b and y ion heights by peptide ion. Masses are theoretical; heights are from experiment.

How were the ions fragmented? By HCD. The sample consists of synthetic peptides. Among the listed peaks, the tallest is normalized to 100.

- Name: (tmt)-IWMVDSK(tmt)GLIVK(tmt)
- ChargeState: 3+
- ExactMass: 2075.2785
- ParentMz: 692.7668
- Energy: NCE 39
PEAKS
343.25: 76 = b1
376.28: 49 = y1
475.34: 30 = y2
529.33: 24 = b2
558.40: 7 = y6 2+
588.43: 19 = y3
601.92: 100 = y7 2+
659.43: 15 = y8 2+
660.37: 24 = b3
688.39: 12 = b8 2+
701.51: 6 = y4
708.96: 14 = y9 2+
744.94: 17 = b9 2+
758.53: 17 = y5
759.44: 6 = b4
774.48: 16 = y10 2+
801.48: 12 = b10 2+
851.01: 6 = b11 2+
867.52: 39 = y11 2+
874.47: 30 = b5
1202.82: 1 = y7
1317.85: 1 = y8

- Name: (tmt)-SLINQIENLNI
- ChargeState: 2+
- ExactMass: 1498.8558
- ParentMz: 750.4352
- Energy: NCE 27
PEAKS
246.14: 50 = y2
359.23: 11 = y3
430.29: 11 = b2
543.37: 41 = b3
602.31: 4 = y5
657.41: 24 = b4
785.47: 100 = b5
898.56: 89 = b6
1027.60: 72 = b7
1141.64: 57 = b8
1254.73: 46 = b9

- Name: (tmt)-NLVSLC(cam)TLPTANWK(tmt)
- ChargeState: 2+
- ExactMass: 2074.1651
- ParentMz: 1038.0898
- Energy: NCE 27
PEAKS
344.21: 22 = b1
376.28: 35 = y1
457.30: 47 = b2
556.37: 80 = b3
562.36: 17 = y2
643.40: 26 = b4
676.40: 18 = y3
747.44: 7 = y4
756.48: 30 = b5
848.48: 4 = y5
916.51: 17 = b6
945.54: 100 = y6
1017.56: 22 = b7
1058.62: 16 = y7
1130.64: 47 = b8
1159.67: 12 = y8
1319.70: 18 = y9
1328.74: 3 = b10
1399.78: 3 = b11
1432.78: 6 = y10
1513.82: 3 = b12
1519.81: 17 = y11
1618.88: 5 = y12
1699.90: 3 = b13
1731.97: 2 = y13

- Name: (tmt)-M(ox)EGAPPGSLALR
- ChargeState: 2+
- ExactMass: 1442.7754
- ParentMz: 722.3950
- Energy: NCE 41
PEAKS
175.12: 100 = y1
288.20: 10 = y2
357.22: 5 = y7 2+
359.24: 10 = y3
377.21: 7 = b1
405.75: 6 = y8 2+
472.32: 10 = y4
506.25: 4 = b2
559.36: 6 = y5
563.27: 8 = b3
616.38: 8 = y6
634.31: 36 = b4
713.43: 19 = y7
731.36: 1 = b5
810.48: 77 = y8
881.52: 15 = y9
938.54: 59 = y10
972.47: 4 = b8
1067.58: 30 = y11

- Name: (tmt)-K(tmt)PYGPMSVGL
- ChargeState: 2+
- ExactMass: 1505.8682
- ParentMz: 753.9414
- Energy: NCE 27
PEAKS
189.12: 3 = y2
288.19: 2 = y3
375.22: 2 = y4
501.31: 2 = b5 2+
566.83: 20 = b6 2+
587.43: 26 = b1
603.32: 3 = y6
610.35: 57 = b7 2+
659.88: 100 = b8 2+
688.39: 46 = b9 2+
847.54: 3 = b3
904.57: 3 = b4
920.45: 14 = y9
1132.66: 3 = b6
1219.69: 2 = b7

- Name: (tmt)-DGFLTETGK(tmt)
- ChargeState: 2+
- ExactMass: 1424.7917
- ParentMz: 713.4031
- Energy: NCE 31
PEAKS
345.20: 100 = b1
376.28: 18 = y1
402.22: 21 = b2
433.30: 35 = y2
534.34: 69 = y3
549.29: 59 = b3
662.37: 75 = b4
663.39: 51 = y4
763.42: 37 = b5
764.44: 92 = y5
877.52: 47 = y6
892.46: 52 = b6
993.51: 24 = b7
1024.59: 11 = y7
1050.53: 9 = b8
1081.61: 83 = y8

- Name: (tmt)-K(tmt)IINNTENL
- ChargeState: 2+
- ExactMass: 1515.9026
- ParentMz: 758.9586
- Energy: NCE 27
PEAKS
132.10: 1 = y1
246.14: 11 = y2
375.19: 3 = y3
464.32: 7 = b4 2+
476.24: 2 = y4
521.34: 13 = b5 2+
571.87: 26 = b6 2+
587.43: 6 = b1
590.28: 1 = y5
636.39: 100 = b7 2+
693.41: 97 = b8 2+
700.51: 5 = b2
704.32: 3 = y6
813.60: 7 = b3
927.64: 2 = b4
1041.68: 3 = b5
1142.73: 3 = b6
1271.77: 5 = b7

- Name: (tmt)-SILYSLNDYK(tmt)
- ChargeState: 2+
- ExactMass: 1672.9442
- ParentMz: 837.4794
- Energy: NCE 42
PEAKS
317.20: 100 = b1
376.28: 37 = y1
430.29: 80 = b2
539.34: 63 = y2
543.37: 62 = b3
654.37: 9 = y3
706.43: 20 = b4
768.41: 9 = y4
793.47: 16 = b5
881.49: 5 = y5
906.55: 3 = b6
968.53: 8 = y6
1020.59: 2 = b7
1131.59: 6 = y7
1135.62: 6 = b8
1244.67: 2 = y8

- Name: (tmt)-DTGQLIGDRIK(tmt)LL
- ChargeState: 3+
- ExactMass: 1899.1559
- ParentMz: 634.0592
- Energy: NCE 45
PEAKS
345.20: 43 = b1
436.32: 27 = y5 2+
446.24: 15 = b2
503.27: 33 = b3
522.34: 5 = y7 2+
578.88: 3 = y8 2+
593.32: 8 = b9 2+
602.44: 24 = y3
631.32: 100 = b4
635.43: 3 = y9 2+
649.87: 2 = b10 2+
715.53: 16 = y4
727.97: 6 = y11 2+
744.41: 43 = b5
778.49: 11 = y12 2+
857.49: 12 = b6
1029.54: 10 = b8
1043.68: 8 = y7
1156.76: 5 = y8
1269.85: 3 = y9

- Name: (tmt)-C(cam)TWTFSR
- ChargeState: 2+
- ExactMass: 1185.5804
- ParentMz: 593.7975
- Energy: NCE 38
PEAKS
175.12: 100 = y1
262.15: 19 = y2
390.20: 52 = b1
409.22: 13 = y3
491.25: 42 = b2
510.27: 15 = y4
677.33: 54 = b3
696.35: 19 = y5
778.38: 91 = b4
797.39: 36 = y6
925.44: 25 = b5
1012.48: 19 = b6

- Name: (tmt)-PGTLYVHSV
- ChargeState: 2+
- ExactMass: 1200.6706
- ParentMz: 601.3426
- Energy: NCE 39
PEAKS
118.09: 1 = y1
205.12: 5 = y2
342.18: 21 = y3
384.24: 2 = b2
485.29: 22 = b3
499.29: 7 = b7 2+
542.80: 9 = b8 2+
598.38: 62 = b4
761.44: 100 = b5
860.51: 59 = b6

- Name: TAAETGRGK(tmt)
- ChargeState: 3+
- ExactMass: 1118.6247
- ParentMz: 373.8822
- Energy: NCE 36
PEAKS
173.09: 42 = b2
244.13: 2 = b3
295.20: 2 = y3 2+
323.71: 7 = y4 2+
373.17: 1 = b4
374.24: 41 = y5 2+
376.28: 6 = y1
433.30: 37 = y2
438.76: 27 = y6 2+
474.28: 100 = y7 2+
509.80: 42 = y8 2+

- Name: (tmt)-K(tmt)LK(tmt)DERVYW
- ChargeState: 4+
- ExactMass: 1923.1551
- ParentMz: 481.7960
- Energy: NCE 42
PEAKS
205.10: 27 = y1
294.22: 14 = b1 2+
350.76: 4 = b2 2+
353.26: 8 = b3 3+
368.16: 12 = y2
391.60: 100 = b4 3+
434.62: 36 = b5 3+
586.90: 11 = b4 2+
623.33: 8 = y4
651.42: 10 = b5 2+
669.37: 4 = y8 2+
752.37: 44 = y5
860.54: 8 = b8 2+
867.40: 4 = y6

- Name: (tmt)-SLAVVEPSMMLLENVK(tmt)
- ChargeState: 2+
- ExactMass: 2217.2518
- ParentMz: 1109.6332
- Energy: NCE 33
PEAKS
317.20: 25 = b1
376.28: 44 = y1
430.29: 35 = b2
475.34: 13 = y2
501.32: 74 = b3
589.39: 25 = y3
600.39: 80 = b4
699.46: 67 = b5
718.43: 19 = y4
828.50: 100 = b6
831.51: 13 = y5
944.60: 11 = y6
1075.64: 13 = y7
1274.67: 12 = b10
1387.75: 14 = b11
1390.76: 74 = y10
1519.81: 23 = y11
1618.87: 17 = y12
1717.94: 8 = y13